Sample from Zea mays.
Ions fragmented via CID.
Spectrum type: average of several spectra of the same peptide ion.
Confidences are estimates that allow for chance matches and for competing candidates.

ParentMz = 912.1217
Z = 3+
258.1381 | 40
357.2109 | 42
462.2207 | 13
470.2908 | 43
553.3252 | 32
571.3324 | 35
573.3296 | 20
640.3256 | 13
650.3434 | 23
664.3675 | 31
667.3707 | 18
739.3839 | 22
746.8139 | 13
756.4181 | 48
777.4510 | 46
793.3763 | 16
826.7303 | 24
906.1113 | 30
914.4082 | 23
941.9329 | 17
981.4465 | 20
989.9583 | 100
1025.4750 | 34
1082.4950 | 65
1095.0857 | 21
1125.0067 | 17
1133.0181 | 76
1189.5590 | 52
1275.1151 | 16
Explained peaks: 462.22 -> y4; 746.81 -> y12 2+; 989.96 -> y16 2+; 1025.48 -> y17 2+; 1082.50 -> y18 2+; 1133.02 -> y19 2+; 1189.56 -> y20 2+; 258.14 -> b3; 357.21 -> b4; 470.29 -> b5; 571.33 -> b6; 756.42 -> b8; 981.45 -> y16-NH3 2+; 553.33 -> b6-H2O; 667.37 -> b7-H2O; 739.38 -> b8-NH3; 906.11 -> precursor-H2O 3+
Shortlist: {"VSAVLTNAPYLLNLDC(+57.02)DHYINNSK": 0.90}
Bonds covered: 8 of 23
Residues whose order the peaks leave open: V1-A3, P9-L12, N13-I20, N21-K24